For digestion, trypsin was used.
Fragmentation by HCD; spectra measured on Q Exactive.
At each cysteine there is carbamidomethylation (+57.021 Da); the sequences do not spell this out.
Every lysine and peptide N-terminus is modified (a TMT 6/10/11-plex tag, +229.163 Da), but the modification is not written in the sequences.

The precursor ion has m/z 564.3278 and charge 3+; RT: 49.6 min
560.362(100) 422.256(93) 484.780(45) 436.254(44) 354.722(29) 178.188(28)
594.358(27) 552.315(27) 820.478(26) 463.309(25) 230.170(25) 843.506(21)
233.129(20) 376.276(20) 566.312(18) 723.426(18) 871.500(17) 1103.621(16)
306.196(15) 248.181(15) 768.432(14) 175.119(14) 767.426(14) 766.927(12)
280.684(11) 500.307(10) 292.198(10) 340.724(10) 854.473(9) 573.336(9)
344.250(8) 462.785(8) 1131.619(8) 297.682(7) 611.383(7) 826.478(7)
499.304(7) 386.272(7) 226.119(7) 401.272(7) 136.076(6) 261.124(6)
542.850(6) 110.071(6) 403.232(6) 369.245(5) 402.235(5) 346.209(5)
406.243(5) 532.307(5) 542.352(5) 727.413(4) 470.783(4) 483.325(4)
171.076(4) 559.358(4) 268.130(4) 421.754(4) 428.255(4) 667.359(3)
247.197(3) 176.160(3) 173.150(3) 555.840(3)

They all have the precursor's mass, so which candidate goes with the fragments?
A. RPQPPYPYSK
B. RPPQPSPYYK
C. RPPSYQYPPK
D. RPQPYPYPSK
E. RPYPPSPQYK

RPQPYPYPSK (D). A count of matched b and y ions gives 9 for A, 4 for B, 3 for C, 16 for D and 3 for E.

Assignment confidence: firm, 99%
Peaks accounted for:
y3: 560.36
b6 2+: 484.78
b5 2+: 436.25
b4 2+: 354.72
b3-NH3: 594.36
y5: 820.48
y2: 463.31
intact tag: 230.17
a5: 843.51
internal PY-CO: 233.13
y1: 376.28
b7 2+: 566.31
y4: 723.43
b5: 871.50
a7: 1103.62
b3 2+: 306.20
y3 2+: 280.68
b5-NH3: 854.47
b7: 1131.62
b3-NH3 2+: 297.68
b3: 611.38
b1: 386.27
internal PQ: 226.12
Y immonium: 136.08
internal PY: 261.12
b4-NH3 2+: 346.21
y3-H2O: 542.35
b2: 483.33